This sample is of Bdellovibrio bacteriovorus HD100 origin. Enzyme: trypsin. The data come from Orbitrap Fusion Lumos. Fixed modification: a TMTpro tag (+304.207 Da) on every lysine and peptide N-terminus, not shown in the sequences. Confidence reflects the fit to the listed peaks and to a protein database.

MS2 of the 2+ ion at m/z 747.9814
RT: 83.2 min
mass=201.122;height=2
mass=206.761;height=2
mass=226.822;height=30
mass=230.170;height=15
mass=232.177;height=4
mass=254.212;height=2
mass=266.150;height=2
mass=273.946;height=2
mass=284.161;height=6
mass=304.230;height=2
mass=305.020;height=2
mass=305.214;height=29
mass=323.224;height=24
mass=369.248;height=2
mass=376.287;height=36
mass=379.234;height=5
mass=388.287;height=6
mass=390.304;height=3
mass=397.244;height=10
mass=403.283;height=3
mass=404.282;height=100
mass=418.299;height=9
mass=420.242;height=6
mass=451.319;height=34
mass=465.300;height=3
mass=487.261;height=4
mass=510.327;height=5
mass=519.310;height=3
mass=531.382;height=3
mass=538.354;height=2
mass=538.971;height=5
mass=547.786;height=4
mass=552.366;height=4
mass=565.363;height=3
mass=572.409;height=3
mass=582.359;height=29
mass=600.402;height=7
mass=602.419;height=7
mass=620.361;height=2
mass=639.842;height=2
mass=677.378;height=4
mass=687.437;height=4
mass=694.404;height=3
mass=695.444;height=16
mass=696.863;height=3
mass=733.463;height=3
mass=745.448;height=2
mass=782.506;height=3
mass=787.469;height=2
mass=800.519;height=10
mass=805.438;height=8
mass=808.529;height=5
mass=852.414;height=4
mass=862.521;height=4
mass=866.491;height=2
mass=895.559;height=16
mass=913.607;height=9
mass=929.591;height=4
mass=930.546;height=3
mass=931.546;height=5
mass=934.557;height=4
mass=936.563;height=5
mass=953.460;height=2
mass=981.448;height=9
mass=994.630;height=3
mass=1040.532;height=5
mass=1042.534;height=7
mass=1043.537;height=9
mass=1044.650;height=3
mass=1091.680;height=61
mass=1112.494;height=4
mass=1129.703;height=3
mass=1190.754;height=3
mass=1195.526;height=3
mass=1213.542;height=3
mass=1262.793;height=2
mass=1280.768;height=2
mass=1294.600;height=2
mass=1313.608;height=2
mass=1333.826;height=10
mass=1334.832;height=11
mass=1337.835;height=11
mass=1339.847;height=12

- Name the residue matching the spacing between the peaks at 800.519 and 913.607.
  A difference of 113.088 is observed; it matches leucine or isoleucine (L/I), residue mass 113.084.

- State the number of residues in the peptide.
  The peptide is 8 residues long.

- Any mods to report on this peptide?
  No, there is none to report.

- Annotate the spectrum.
  201.122 = int. SL; 266.150 = int. PVS-18; 284.161 = int. PVS; 305.214 = whole tag; 376.287 = a1; 397.244 = int. PVSL; 404.282 = b1; 451.319 = y1; 510.327 = int. PVSLI; 572.409 = a3; 582.359 = y2; 600.402 = b3; 687.437 = b4; 695.444 = y3; 782.506 = b5-18; 800.519 = b5; 808.529 = y4; 895.559 = y5; 913.607 = b6; 994.630 = y6; 1044.650 = b7; 1091.680 = y7

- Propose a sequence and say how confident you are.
  VPVSLIMK (99%)

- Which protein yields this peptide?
  PtrB protein (ptrB, Q6MII2), residues 446 to 453.

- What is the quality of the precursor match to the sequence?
  By calculation the m/z is 747.9823, which means an error of -1.2 ppm.